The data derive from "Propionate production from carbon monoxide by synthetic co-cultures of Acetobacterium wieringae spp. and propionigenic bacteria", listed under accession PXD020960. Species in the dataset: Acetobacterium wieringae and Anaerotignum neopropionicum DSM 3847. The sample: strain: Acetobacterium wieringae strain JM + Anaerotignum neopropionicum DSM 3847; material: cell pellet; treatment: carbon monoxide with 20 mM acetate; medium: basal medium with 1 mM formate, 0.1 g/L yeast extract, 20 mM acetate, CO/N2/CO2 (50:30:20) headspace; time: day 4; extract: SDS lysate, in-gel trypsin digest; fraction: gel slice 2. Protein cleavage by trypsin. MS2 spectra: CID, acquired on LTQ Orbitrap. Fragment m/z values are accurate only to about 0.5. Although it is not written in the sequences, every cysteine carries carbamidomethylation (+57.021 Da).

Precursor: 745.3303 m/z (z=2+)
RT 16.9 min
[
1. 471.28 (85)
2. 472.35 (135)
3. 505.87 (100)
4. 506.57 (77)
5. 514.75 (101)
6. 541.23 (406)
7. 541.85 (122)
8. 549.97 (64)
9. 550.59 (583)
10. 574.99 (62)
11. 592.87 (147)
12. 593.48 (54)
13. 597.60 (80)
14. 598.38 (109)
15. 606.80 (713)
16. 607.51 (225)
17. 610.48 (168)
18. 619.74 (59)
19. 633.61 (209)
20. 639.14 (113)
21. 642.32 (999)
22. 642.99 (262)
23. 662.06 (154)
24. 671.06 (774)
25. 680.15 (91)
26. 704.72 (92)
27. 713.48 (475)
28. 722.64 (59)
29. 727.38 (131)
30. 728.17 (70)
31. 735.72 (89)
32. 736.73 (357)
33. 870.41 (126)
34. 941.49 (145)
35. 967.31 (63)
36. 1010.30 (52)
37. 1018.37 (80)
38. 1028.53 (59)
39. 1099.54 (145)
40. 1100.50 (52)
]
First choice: AREDM(ox)HNASALAGM (very high, 99%)
Formula: C58H96N20O22S2
Theoretical neutral mass: 1488.6449 Da
Error: +0.7 ppm
Intensity explained: 56%
Bond coverage: 8 of 13
Organism: Acetobacterium wieringae
Termini: one end was not made by the enzyme
Annotated peaks:
* 1018.37 = y10
* 472.35 = b4
* 870.41 = b7 +M(ox)HN
* 941.49 = b8 +A
* 471.28 = b8^2+
* 1028.53 = b9 +S
* 514.75 = b9^2+
* 1099.54 = b10 +A
* 550.59 = b10^2+
* 606.80 = b11^2+ +L
* 642.32 = b12^2+ +A
* 671.06 = b13^2+ +G
* 1010.30 = b9-18
* 736.73 = parent-18^2+
* 1100.50 = b10 M+1